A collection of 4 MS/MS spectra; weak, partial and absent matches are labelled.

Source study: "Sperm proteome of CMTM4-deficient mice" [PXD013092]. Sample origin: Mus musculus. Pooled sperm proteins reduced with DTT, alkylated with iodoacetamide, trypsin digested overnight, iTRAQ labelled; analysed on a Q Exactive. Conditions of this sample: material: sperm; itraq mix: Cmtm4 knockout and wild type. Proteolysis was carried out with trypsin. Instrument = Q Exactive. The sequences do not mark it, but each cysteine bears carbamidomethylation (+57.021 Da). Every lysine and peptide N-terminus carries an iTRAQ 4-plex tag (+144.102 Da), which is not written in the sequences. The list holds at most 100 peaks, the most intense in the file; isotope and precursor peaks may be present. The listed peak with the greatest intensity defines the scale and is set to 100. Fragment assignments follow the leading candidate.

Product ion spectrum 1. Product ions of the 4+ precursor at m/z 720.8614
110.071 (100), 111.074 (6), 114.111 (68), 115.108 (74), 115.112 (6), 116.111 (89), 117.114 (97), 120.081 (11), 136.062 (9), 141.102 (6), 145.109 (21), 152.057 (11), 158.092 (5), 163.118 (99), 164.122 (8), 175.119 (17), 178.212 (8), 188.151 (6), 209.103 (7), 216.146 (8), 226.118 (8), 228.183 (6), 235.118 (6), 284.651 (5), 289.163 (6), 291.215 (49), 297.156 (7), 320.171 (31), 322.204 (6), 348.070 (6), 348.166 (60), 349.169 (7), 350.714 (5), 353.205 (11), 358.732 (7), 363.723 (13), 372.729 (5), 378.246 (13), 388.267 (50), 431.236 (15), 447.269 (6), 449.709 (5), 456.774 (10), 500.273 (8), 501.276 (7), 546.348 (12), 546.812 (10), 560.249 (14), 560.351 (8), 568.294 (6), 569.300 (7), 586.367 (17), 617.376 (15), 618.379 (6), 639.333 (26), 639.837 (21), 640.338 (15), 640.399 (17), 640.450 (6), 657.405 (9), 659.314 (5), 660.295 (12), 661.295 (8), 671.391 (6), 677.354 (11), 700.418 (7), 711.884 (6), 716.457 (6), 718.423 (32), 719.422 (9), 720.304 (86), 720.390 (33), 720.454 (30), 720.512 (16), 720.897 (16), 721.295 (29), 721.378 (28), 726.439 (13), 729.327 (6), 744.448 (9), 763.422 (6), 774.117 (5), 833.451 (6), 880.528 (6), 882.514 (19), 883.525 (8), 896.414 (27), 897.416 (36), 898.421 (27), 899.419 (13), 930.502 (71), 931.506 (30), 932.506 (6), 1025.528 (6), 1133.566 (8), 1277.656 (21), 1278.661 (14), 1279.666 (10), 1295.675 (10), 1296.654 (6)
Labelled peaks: y1 (291.215); y2 (388.267); y4 (586.367); y5 (657.405); y7 (882.514); b2 (546.348); b3^2 (322.204); b4 (744.448); b4^2 (372.729); b6^2 (456.774); b4-H2O (726.439); b4-H2O^2 (363.723); a4 (716.457); PQA internal (297.156); H immonium (110.071); tag ion (145.109); reporter ion (114.111); reporter ion (115.108); reporter ion (115.112); reporter ion (116.111); reporter ion (117.114); H immonium M+1 (111.074); y7 M+1 (883.525)
Best match: KEPTPATN(deam)GCTGDANGHPQAPTPK via the M+1 peak, low; else KEPTPATNGCTGDAN(deam)GHPQAPTPK via the M+1 peak, low

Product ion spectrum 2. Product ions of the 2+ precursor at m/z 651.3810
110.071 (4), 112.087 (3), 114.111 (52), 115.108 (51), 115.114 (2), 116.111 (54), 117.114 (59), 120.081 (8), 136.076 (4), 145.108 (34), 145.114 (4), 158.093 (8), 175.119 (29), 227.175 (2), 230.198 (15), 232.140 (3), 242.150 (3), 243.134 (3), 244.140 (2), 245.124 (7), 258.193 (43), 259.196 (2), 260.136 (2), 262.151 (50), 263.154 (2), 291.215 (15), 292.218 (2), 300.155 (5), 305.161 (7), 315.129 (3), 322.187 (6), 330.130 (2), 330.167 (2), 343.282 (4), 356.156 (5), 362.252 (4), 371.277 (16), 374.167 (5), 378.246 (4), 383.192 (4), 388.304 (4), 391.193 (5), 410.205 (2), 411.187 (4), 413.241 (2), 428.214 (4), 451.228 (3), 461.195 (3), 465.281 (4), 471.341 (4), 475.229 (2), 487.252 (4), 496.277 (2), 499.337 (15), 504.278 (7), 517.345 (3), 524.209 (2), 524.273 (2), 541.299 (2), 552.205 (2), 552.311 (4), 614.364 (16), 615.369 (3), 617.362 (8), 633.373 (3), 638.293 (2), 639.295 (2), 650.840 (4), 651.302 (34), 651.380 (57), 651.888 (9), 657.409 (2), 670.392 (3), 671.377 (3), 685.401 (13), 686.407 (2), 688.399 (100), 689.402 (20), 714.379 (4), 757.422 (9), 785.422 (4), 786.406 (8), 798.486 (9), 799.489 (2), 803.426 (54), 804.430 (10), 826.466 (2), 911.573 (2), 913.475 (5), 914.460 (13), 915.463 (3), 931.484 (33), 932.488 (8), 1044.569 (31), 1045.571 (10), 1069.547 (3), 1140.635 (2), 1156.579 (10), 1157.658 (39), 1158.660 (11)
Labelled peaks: y1 (175.119); y2 (262.151); y3 (391.193); y4 (504.278); y5 (617.362); y6 (688.399); y7 (803.426); y8 (931.484); y9 (1044.569); b1 (258.193); b2 (371.277); b3 (499.337); b4 (614.364); b5 (685.401); b6 (798.486); b7 (911.573); y1-NH3 (158.093); y2-H2O (244.140); y2-NH3 (245.124); y3-NH3 (374.167); y4-NH3 (487.252); y6-H2O (670.392); y6-NH3 (671.377); y7-H2O (785.422); y7-NH3 (786.406); y8-H2O (913.475); y8-NH3 (914.460); a1 (230.198); a2 (343.282); a3 (471.341); a5 (657.409); parent^2 (651.380); II internal (227.175); IQ internal (242.150); IE internal (243.134); N(deam)AI internal (300.155); QN(deam)A internal (315.129); IES internal (330.167); N(deam)AII internal (413.241); IQN(deam)A internal (428.214); R-NH3 immonium (112.087); tag ion (145.108); reporter ion (114.111); reporter ion (115.108); reporter ion (115.114); reporter ion (116.111); reporter ion (117.114); b1 M+1 (259.196); y2 M+1 (263.154); b4 M+1 (615.369); b5 M+1 (686.407); y6 M+1 (689.402); b6 M+1 (799.489); y7 M+1 (804.430); y8-NH3 M+1 (915.463); y8 M+1 (932.488); y9 M+1 (1045.571)
Best match: LIQN(deam)AIIESR, high
Chemical formula: C54[13C]3H100N15[15N]O18 | Matched intensity: 79% | Bonds covered: 9 of 9

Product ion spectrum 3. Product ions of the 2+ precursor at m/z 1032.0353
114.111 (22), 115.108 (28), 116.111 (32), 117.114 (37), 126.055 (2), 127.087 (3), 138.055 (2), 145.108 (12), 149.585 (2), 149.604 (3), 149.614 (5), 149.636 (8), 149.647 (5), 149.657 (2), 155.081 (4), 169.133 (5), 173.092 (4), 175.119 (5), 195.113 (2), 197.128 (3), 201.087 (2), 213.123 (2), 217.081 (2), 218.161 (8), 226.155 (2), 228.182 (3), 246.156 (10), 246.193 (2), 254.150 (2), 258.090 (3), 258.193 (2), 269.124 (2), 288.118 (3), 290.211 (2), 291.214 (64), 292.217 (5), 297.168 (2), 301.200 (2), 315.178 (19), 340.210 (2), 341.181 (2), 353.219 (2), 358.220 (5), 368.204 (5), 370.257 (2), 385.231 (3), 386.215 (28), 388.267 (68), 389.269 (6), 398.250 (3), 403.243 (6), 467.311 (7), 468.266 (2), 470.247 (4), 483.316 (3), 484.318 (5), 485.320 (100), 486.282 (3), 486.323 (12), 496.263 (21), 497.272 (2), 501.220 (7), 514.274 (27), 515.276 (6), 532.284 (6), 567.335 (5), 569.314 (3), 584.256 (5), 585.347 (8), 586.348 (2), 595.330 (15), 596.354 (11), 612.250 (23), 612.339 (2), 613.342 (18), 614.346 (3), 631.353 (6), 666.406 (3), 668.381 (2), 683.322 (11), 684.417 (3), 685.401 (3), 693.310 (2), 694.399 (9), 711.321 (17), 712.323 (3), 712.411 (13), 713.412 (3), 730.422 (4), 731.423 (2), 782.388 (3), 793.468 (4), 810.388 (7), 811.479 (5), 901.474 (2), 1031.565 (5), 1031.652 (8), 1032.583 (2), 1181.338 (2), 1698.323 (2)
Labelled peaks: y1 (291.214); y2 (388.267); y3 (485.320); y5 (685.401); y7 (901.474); b1 (246.156); b4 (612.250); b5 (711.321); b6 (810.388); y2-H2O (370.257); y3-H2O (467.311); y4-H2O (596.354); y5-NH3 (668.381); b2-H3PO4 (315.178); b3-H3PO4 (386.215); b4-H3PO4 (514.274); b5-H3PO4 (613.342); b5-H2O (693.310); b6-H3PO4 (712.411); b7-H3PO4 (811.479); a1 (218.161); a4 (584.256); a5 (683.322); a6 (782.388); GP-CO internal (127.087); GP internal (155.081); PV-CO internal (169.133); EA-CO internal (173.092); PP internal (195.113); PV internal (197.128); EA internal (201.087); SE internal (217.081); VGP internal (254.150); SEA internal (288.118); GPVS internal (341.181); VVGP internal (353.219); tag ion (145.108); reporter ion (114.111); reporter ion (115.108); reporter ion (116.111); reporter ion (117.114); y1 M+1 (292.217); y2 M+1 (389.269); y3 M+1 (486.323); b4-H3PO4 M+1 (515.276); b5-H3PO4 M+1 (614.346); b5 M+1 (712.323); b6-H3PO4 M+1 (713.412)
Best match: TS(ph)AQVVVGPVSEAEPPK, high
Chemical formula: C82[13C]6H148N21[15N]2O31P | Matched intensity: 75% | Bonds covered: 9 of 16

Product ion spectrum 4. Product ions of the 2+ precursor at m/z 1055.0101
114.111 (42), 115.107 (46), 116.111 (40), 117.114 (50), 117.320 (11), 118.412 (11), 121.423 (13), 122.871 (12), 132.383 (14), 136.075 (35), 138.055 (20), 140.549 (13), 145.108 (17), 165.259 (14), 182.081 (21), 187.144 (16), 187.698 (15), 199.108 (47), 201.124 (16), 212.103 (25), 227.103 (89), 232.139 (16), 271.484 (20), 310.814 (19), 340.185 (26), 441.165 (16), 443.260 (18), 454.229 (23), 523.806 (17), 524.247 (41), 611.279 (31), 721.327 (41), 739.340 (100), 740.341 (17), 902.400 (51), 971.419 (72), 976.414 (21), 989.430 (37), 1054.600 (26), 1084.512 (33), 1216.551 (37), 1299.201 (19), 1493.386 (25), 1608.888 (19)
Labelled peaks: y1 (182.081); b1 (232.139); b3 (524.247); b4 (611.279); b5 (739.340); b6 (902.400); b7 (989.430); b9 (1216.551); b5-H2O (721.327); b7-H2O (971.419); b8-H2O (1084.512); PE-CO internal (199.108); SI internal (201.124); NP internal (212.103); PE internal (227.103); PEL internal (340.185); INPE internal (454.229); Y immonium (136.075); tag ion (145.108); reporter ion (114.111); reporter ion (115.107); reporter ion (116.111); reporter ion (117.114); b5 M+1 (740.341)
Best match: SYESQYSINPELATLSY, high
Chemical formula: C92[13C]3H141N20[15N]O33 | Matched intensity: 74% | Bonds covered: 8 of 16 | Cleavage: one end was not made by the enzyme